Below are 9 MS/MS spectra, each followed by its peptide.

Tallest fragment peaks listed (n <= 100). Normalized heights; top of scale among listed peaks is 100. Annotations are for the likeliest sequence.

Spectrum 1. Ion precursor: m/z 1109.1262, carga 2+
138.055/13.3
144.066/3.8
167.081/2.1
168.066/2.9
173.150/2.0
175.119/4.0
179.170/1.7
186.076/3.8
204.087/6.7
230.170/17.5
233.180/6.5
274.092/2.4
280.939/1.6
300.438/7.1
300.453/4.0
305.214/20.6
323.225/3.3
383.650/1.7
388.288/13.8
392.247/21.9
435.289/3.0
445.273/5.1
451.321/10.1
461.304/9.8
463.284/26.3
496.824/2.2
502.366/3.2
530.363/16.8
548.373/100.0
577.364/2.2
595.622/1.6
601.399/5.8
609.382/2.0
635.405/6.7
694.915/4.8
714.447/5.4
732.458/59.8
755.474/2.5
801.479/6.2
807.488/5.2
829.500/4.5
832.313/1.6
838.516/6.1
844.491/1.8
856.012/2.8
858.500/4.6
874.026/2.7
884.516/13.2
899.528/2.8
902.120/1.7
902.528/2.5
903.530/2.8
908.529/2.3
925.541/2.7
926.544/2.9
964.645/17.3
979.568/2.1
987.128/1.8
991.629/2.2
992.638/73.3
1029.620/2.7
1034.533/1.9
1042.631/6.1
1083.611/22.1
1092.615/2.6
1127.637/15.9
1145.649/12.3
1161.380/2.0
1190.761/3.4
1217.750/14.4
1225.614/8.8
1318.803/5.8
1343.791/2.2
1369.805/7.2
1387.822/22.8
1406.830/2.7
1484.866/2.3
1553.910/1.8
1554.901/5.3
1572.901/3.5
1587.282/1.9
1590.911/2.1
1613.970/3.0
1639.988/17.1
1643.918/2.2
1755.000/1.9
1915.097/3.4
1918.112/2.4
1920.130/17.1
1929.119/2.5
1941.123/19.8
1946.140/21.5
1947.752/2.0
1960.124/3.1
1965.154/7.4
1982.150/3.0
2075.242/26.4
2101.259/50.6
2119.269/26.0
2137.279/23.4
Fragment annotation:
ion	m/z
y1 +K(tmtpro)	451.321
y2 +P	548.373
y3 +S	635.405
y4 +P	732.458
y8	1225.614
b1 +(tmtpro)-S	392.247
b2 +A	463.284
b4 +PK(tmtpro)	992.638
b6 +PQ	1217.750
b6^2	609.382
b7 +T	1318.803
y2-H2O	530.363
y4-H2O	714.447
y5-H3PO4	801.479
y6-H3PO4	902.528
y8-H3PO4	1127.637
b2-H2O	445.273
b8-H3PO4	1387.822
b9-H3PO4	1484.866
a2	435.289
a4	964.645
internal APK(tmtpro)	601.399
internal PK(tmtpro)PQ	755.474
cleaved tag	305.214
y6-H3PO4+i	903.530
Proposed peptide: (tmtpro)-SAPK(tmtpro)PQTS(ph)PSPK(tmtpro)
Match probability: 0.99
Also possible: none close
Molecular formula: C77[13C]21H165N18[15N]6O30P | Explained intensity: 48% | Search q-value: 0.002 | Measured neutral mass: 2216.238 Da

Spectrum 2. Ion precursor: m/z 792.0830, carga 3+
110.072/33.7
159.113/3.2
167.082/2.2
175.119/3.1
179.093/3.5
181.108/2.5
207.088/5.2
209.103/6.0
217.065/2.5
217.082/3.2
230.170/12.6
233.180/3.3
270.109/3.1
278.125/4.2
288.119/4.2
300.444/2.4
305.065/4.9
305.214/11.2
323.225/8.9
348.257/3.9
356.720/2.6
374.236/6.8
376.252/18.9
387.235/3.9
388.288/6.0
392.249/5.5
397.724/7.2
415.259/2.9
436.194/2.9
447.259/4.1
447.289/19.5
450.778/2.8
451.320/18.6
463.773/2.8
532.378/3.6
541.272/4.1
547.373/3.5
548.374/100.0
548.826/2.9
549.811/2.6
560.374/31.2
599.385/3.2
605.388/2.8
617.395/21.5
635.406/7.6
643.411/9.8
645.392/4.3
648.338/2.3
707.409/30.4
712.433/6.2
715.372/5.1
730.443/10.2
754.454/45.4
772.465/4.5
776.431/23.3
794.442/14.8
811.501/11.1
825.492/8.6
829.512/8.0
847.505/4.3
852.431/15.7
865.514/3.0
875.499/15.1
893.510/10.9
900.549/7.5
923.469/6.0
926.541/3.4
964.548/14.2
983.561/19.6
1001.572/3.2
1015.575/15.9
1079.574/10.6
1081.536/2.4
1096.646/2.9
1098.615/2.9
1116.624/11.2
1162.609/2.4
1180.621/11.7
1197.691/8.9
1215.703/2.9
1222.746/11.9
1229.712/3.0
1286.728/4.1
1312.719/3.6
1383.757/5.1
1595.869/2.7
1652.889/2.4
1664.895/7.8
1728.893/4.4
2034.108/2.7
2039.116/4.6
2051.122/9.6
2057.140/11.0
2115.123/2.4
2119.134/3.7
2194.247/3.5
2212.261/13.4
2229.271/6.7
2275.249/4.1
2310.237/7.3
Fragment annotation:
ion	m/z
y1 +K(tmtpro)	451.320
y2 +P	548.374
y3 +S(ph)	715.372
y4 +H	852.431
y5 +A	923.469
y7 +GT	1081.536
y7^2	541.272
y9^2 +TL	648.338
b1 +(tmtpro)-A	376.252
b2 +A	447.289
b3 +L	560.374
b4 +M(ox)	707.409
b5 +S	794.442
b6 +V	893.510
b7 +A	964.548
b8 +D	1079.574
b9 +T	1180.621
y3-H3PO4	617.395
y4-H3PO4	754.454
y5-H3PO4	825.492
y6-H3PO4	926.541
y6-H3PO4^2	463.773
y7-H3PO4	983.561
y8-H3PO4	1096.646
y8-H3PO4^2	548.826
y9-H3PO4	1197.691
y10-H3PO4	1312.719
y11-H3PO4	1383.757
b4-CH4SO	643.411
b5-CH4SO	730.443
b5-H2O	776.431
b6-CH4SO	829.512
b6-H2O	875.499
b7-CH4SO	900.549
b8-CH4SO	1015.575
b9-CH4SO	1116.624
b9-H2O	1162.609
b10-CH4SO	1229.712
b11-CH4SO	1286.728
b14-CH4SO	1595.869
b15-H3PO4	1728.893
a1	348.257
a3	532.378
a6	865.514
internal AH-CO	181.108
internal AH	209.103
internal DT	217.082
internal ADT-H2O	270.109
internal ADT	288.119
internal HS(ph)	305.065
immonium H	110.072
cleaved tag	305.214
Proposed peptide: (tmtpro)-AALM(ox)SVADTLGTAHS(ph)PK(tmtpro)
Match probability: 0.99
Also possible: none close
Molecular formula: C87[13C]14H171N22[15N]4O34PS | Explained intensity: 72% | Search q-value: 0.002 | Measured neutral mass: 2373.227 Da

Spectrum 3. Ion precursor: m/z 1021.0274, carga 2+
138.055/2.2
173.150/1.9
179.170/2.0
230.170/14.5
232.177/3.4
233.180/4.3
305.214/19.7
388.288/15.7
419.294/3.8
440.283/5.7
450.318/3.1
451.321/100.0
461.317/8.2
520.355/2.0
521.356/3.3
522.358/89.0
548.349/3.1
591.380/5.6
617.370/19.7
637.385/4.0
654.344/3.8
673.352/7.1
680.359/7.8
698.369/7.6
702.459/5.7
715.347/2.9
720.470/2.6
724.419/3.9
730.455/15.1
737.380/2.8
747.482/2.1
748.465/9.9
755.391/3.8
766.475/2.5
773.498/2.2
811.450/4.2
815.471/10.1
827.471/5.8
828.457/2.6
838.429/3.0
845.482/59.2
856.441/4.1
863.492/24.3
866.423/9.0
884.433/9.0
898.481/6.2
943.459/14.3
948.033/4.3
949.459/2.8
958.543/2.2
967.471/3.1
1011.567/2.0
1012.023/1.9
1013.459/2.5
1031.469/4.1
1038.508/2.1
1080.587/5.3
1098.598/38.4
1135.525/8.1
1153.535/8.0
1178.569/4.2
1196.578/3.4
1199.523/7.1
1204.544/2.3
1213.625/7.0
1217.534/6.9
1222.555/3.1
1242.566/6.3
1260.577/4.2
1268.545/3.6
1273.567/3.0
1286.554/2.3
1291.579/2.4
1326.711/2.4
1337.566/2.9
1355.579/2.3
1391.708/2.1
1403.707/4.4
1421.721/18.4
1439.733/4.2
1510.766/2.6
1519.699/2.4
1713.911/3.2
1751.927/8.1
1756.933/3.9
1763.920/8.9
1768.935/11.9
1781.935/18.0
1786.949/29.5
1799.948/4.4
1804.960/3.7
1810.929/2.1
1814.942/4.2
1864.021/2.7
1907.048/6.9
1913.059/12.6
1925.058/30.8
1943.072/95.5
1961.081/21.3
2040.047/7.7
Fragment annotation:
ion	m/z
y1 +K(tmtpro)	451.321
y2 +A	522.358
y3 +D	637.385
y4 +S	724.419
y5 +S	811.450
y6 +S	898.481
y7 +I	1011.567
y8 +S(ph)	1178.569
b1 +(tmtpro)-R	461.317
b2 +S	548.349
b4 +SL	748.465
b5 +N(deam)	863.492
b11	1519.699
y8-H3PO4	1080.587
y11-H3PO4^2	698.369
b3-H2O	617.370
b4-H2O	730.455
b5-H2O	845.482
b6-NH3	1013.459
b11-H3PO4	1421.721
a2	520.355
a4	720.470
prec-H2O^2	1012.023
cleaved tag	305.214
Proposed peptide: (tmtpro)-RSSLN(deam)S(ph)ISSSDAK(tmtpro)
Match probability: 0.90
Also possible: none close
Molecular formula: C69[13C]14H144N19[15N]4O33P | Explained intensity: 42% | Measured neutral mass: 2040.040 Da

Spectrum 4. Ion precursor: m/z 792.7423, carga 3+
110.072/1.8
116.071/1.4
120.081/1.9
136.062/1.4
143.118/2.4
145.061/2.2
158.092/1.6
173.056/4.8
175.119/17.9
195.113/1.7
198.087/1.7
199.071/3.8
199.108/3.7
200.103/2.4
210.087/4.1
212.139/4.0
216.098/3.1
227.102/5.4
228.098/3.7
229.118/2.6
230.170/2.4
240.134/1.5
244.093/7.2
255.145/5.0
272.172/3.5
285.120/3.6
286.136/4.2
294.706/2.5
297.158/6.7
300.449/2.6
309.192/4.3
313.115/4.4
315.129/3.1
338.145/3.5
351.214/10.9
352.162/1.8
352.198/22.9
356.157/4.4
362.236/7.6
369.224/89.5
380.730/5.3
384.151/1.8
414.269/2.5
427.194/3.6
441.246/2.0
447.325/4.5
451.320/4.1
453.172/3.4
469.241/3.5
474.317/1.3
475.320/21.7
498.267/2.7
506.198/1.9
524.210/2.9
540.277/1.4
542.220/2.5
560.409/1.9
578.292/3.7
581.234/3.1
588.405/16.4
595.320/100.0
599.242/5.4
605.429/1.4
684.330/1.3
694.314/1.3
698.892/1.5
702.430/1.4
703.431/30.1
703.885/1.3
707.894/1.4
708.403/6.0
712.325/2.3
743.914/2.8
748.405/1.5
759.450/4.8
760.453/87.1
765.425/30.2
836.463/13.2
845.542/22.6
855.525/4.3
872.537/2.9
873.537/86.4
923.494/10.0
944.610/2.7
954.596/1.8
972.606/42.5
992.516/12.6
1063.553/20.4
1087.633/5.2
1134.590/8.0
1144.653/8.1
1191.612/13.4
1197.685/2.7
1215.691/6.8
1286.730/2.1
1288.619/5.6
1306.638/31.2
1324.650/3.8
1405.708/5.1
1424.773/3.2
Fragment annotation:
ion	m/z
y1 +R	175.119
y2 +P	272.172
y3 +P	369.224
y4 +E	498.267
y5 +P	595.320
y6 +I	708.403
y7 +G	765.425
y8 +A	836.463
y9 +S	923.494
b1 +(tmtpro)-G	362.236
b2 +L	475.320
b3 +L	588.405
b4 +D	703.431
b5 +G	760.453
b6 +L	873.537
b7 +V	972.606
b8 +N(deam)	1087.633
b9 +G	1144.653
b10 +A	1215.691
b11 +A	1286.730
y1-NH3	158.092
y2-NH3	255.145
y3-H2O	351.214
y3-NH3	352.198
y5-NH3	578.292
y7-NH3	748.405
y10-H3PO4	992.516
y11-H3PO4	1063.553
y12-H3PO4	1134.590
y13-H3PO4	1191.612
y14-H3PO4	1306.638
y15-H3PO4	1405.708
b6-H2O	855.525
b7-H2O	954.596
b10-H2O	1197.685
a2	447.325
a3	560.409
a6	845.542
a7	944.610
internal DG-CO	145.061
internal DG	173.056
internal PP	195.113
internal SAG-H2O	198.087
internal PE-CO	199.108
internal GAA	200.103
internal SAG	216.098
internal PE	227.102
internal LD	229.118
internal N(deam)GA	244.093
internal N(deam)GAA	315.129
Proposed peptide: (tmtpro)-GLLDGLVN(deam)GAAS(ph)SAGIPEPPR
Match probability: 0.90
Also possible: none close
Molecular formula: C94[13C]7H168N25[15N]2O36P | Explained intensity: 85% | Measured neutral mass: 2375.205 Da

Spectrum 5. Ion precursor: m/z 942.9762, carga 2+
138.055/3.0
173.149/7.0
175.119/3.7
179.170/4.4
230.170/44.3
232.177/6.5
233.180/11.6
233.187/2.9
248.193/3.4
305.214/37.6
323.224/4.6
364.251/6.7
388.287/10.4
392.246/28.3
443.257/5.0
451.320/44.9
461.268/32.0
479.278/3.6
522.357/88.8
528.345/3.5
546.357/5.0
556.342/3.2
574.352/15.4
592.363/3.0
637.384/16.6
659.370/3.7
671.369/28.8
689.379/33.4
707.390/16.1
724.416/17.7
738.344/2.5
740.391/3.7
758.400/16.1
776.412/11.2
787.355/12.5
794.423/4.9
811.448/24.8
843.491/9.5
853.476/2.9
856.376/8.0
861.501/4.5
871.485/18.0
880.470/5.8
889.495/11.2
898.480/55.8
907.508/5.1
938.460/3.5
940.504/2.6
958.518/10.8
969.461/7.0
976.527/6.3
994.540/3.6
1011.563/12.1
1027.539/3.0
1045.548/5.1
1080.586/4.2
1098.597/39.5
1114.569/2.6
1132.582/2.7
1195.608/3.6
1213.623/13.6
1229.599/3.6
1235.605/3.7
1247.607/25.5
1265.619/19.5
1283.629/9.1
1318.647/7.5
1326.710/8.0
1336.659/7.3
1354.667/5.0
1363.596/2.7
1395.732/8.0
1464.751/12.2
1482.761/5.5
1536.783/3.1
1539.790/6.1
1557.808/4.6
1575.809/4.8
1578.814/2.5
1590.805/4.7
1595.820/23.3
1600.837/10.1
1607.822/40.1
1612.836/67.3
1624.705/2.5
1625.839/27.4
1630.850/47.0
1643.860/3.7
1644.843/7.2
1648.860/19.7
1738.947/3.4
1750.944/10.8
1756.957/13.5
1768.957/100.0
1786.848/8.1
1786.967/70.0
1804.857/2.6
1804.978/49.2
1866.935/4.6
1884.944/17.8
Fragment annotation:
ion	m/z
y1 +K(tmtpro)	451.320
y2 +A	522.357
y3 +D	637.384
y4 +S	724.416
y5 +S	811.448
y6 +S	898.480
y7 +I	1011.563
b1 +(tmtpro)-S	392.246
b2 +S	479.278
b3 +L	592.363
b4 +N(deam)	707.390
b10	1363.596
y5-NH3	794.423
y6-H2O	880.470
y7-NH3	994.540
y8-H3PO4	1080.586
y9-H3PO4	1195.608
y11-H3PO4	1395.732
y11-H2O^2	738.344
b2-H2O	461.268
b3-H2O	574.352
b4-H2O	689.379
b5-H3PO4	776.412
b5-H2O	856.376
b6-H3PO4	889.495
b6-H2O	969.461
b7-H3PO4	976.527
b10-H3PO4	1265.619
b11-H3PO4	1336.659
a1	364.251
prec	1884.944
cleaved tag	305.214
Proposed peptide: (tmtpro)-SSLN(deam)S(ph)ISSSDAK(tmtpro)
Match probability: 0.90
Also possible: none close
Molecular formula: C63[13C]14H132N15[15N]4O32P | Explained intensity: 38% | Measured neutral mass: 1883.938 Da

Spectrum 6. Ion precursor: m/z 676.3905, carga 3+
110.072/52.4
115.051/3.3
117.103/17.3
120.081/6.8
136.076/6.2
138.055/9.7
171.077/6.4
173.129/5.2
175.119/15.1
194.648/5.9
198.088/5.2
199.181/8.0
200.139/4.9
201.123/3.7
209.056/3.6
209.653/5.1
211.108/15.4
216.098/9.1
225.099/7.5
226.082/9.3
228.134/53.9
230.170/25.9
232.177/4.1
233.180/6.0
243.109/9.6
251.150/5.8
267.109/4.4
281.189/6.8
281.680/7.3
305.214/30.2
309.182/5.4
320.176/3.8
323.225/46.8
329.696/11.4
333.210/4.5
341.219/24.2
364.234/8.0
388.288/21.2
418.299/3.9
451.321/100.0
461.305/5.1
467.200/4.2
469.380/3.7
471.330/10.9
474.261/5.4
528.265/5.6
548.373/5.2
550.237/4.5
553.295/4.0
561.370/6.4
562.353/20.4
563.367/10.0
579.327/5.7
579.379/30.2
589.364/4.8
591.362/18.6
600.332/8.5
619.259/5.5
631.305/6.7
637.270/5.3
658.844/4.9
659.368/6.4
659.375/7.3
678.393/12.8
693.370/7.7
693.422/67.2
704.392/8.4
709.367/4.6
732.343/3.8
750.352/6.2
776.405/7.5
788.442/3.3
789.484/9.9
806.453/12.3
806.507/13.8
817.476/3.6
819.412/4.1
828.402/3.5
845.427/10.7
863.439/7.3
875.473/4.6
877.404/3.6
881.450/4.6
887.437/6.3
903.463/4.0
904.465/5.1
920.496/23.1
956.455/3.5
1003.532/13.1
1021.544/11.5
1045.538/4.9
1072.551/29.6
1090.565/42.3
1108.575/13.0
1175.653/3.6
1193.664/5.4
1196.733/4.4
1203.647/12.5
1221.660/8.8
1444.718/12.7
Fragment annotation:
ion	m/z
y1 +K(tmtpro)	451.321
y2 +Q	579.379
y3 +N	693.422
y4 +I	806.507
b2 +VQ	228.134
b3 +L	341.219
b5 +LH	591.362
b6 +S	678.393
b7 +Q	806.453
b8 +N	920.496
b9 +T	1021.544
b10 +S	1108.575
b11 +L	1221.660
y2-H2O	561.370
y2-NH3	562.353
y2-NH3^2	281.680
y4-NH3	789.484
b2-NH3	211.108
b7-H2O	788.442
b8-NH3	903.463
b9-H2O	1003.532
b10-H2O	1090.565
b11-H2O	1203.647
b12-NH3^2	659.368
a2	200.139
a5	563.367
a11	1193.664
internal SL-CO	173.129
internal SQ-H2O	198.088
internal SL	201.123
internal SQ	216.098
internal HS	225.099
internal QN	243.109
internal LH	251.150
internal LLH	364.234
internal HSQN	467.200
immonium H	110.072
cleaved tag	305.214
Proposed peptide: VQLLHSQNTSLINQK(tmtpro)
Match probability: 0.99
Also possible: none close
Molecular formula: C82[13C]7H152N24[15N]2O27 | Explained intensity: 59% | Measured neutral mass: 2026.150 Da

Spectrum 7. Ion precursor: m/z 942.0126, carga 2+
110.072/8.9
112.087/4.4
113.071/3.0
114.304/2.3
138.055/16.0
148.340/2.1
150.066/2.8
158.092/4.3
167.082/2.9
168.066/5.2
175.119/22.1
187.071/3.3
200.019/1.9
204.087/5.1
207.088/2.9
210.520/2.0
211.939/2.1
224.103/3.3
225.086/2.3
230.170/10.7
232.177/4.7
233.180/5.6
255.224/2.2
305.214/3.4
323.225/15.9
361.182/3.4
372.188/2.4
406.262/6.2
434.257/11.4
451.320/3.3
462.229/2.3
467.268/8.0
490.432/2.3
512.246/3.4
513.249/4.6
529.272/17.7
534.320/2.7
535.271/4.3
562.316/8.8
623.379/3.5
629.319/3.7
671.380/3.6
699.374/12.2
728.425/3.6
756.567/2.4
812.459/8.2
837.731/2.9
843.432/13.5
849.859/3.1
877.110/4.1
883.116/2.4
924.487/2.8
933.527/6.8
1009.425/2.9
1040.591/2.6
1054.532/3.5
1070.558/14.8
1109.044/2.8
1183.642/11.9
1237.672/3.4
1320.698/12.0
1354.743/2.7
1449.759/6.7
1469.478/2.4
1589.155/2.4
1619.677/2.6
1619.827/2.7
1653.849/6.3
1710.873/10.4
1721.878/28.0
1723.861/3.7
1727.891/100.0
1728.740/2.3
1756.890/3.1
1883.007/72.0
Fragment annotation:
ion	m/z
y1 +R	175.119
y3 +GE	361.182
y5 +PA	529.272
y8 +SQV	843.432
y10 +QV	1070.558
y11 +L	1183.642
y12 +H	1320.698
b1 +(tmtpro)-E	434.257
b2 +Q	562.316
b3 +H	699.374
b4 +L	812.459
y1-NH3	158.092
y5-NH3	512.246
y9-H2O	924.487
a1	406.262
a2	534.320
a3	671.380
immonium H	110.072
immonium R-NH3	112.087
cleaved tag	305.214
y5-NH3+i	513.249
Proposed peptide: (tmtpro)-EQHLQVSQVPAGER selected as M+1
Match probability: 0.99
Also possible: none close
Molecular formula: C74[13C]7H133N23[15N]2O26 | Explained intensity: 30% | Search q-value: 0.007 | Measured neutral mass: 1882.011 Da (M+1 peak)

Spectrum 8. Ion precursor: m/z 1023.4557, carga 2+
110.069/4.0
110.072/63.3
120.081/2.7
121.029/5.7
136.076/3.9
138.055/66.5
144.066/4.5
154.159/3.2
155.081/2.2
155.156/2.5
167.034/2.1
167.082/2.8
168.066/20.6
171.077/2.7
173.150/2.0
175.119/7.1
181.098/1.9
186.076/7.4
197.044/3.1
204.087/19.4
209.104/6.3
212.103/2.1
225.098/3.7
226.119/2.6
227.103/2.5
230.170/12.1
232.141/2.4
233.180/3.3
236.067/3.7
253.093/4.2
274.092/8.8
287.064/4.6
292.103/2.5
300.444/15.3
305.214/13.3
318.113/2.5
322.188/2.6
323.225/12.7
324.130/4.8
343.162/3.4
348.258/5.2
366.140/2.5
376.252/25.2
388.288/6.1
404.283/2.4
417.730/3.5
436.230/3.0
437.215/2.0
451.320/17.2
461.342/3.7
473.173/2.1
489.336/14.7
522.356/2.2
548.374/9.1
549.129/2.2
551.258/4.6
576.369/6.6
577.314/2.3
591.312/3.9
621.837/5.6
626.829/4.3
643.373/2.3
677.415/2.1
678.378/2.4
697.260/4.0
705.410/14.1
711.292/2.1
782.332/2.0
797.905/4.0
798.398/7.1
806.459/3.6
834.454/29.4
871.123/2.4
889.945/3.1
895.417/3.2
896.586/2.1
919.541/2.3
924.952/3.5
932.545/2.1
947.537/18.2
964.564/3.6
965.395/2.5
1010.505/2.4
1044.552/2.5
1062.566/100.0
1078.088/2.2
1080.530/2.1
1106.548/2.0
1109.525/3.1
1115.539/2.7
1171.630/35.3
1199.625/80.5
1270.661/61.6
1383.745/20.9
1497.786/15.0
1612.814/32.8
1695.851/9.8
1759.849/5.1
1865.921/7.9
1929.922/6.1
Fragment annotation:
ion	m/z
y2 +T(ph)S	287.064
y4 +DM(ox)	549.129
b1 +(tmtpro)-A	376.252
b2 +I	489.336
b3 +S	576.369
b4 +E	705.410
b5 +E	834.454
b6 +L	947.537
b7 +D	1062.566
b8 +H	1199.625
b9 +A	1270.661
b10 +L	1383.745
b11 +N	1497.786
b12 +D	1612.814
b13 +M(ox)	1759.849
b7-H2O	1044.552
b8-H2O^2	591.312
b9-H2O^2	626.829
b12-H2O^2	797.905
b12-NH3^2	798.398
b13-CH4SO	1695.851
a1	348.258
a2	461.342
a3	548.374
a4	677.415
a5	806.459
a6	919.541
a8	1171.630
internal HA	209.104
internal DH-CO	225.098
internal DH	253.093
internal HAL	322.188
internal DHA	324.130
internal LND	343.162
internal HALN	436.230
internal LDHA	437.215
immonium H	110.072
cleaved tag	305.214
Proposed peptide: (tmtpro)-AISEELDHALNDM(ox)T(ph)S
Match probability: 0.90
Also possible: (tmtpro)-AISEELDHALNDM(ox)TS(ph) 0.05
Too few site-determining ions to place the modification firmly.
Molecular formula: C75[13C]7H134N19[15N]2O35PS | Explained intensity: 65% | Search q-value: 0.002 | Measured neutral mass: 2044.897 Da

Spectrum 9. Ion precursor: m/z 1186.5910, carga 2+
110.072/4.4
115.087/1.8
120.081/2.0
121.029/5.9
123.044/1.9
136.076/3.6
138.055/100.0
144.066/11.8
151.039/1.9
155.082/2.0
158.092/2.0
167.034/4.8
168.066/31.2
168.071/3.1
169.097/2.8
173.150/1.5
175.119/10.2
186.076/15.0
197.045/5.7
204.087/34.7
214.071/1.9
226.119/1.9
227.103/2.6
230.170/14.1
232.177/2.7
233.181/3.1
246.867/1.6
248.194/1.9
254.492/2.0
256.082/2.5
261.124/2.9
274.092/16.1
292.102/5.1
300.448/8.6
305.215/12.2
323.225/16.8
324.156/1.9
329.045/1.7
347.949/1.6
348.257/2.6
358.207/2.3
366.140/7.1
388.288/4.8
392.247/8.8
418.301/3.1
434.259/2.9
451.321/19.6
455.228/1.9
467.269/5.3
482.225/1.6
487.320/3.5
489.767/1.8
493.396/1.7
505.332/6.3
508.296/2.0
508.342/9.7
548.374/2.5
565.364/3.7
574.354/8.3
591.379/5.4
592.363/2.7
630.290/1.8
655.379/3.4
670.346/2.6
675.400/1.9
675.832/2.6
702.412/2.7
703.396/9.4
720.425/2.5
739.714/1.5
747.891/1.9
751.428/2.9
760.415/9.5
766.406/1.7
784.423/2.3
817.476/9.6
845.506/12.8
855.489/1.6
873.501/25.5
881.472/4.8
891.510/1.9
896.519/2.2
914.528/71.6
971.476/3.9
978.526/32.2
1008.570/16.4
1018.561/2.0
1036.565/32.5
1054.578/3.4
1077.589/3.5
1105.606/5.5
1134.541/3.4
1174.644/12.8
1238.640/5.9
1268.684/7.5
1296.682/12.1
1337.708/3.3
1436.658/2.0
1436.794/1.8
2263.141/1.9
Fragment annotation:
ion	m/z
y1 +K(tmtpro)	451.321
y2 +G	508.342
y3 +M(ox)	655.379
y4 +E	784.423
y5 +P	881.472
y6 +P	978.526
y8 +PY	1238.640
b1 +(tmtpro)-S	392.247
b2 +L	505.332
b6	971.476
b7 +Y	1134.541
y3-CH4SO	591.379
y4-CH4SO	720.425
y4-H2O	766.406
y5-CH4SO	817.476
y6-CH4SO	914.528
y7-CH4SO	1077.589
y8-CH4SO	1174.644
y9-CH4SO	1337.708
b2-H2O	487.320
b3-H3PO4	574.354
b4-H3PO4	703.396
b5-H3PO4	760.415
b6-H3PO4	873.501
b7-H3PO4	1036.565
b9-H3PO4	1296.682
internal PPE	324.156
internal PYPP	455.228
immonium Y	136.076
cleaved tag	305.215
Proposed peptide: (tmtpro)-SLS(ph)EGLYPYPPEM(ox)GK(tmtpro)
Match probability: 0.99
Also possible: none close
Molecular formula: C92[13C]14H165N18[15N]4O34PS | Explained intensity: 42% | Measured neutral mass: 2371.167 Da

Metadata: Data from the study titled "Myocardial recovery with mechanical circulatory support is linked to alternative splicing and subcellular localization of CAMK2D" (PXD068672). In terms of species, the sample is from Homo sapiens. SP3 digestion with Lys-C/trypsin, serial TiO2 then Fe-NTA phosphopeptide enrichment, TMTpro labelling, high-pH reversed-phase fractionation into 12 fractions, nanoLC C18 on Q Exactive HF-X, MS2 by HCD. The peptides come from proteins digested with trypsin. Source instrument: Q Exactive HF-X. The peak lists were processed by MaxQuant, which moves fragments of known charge to their 1+ m/z.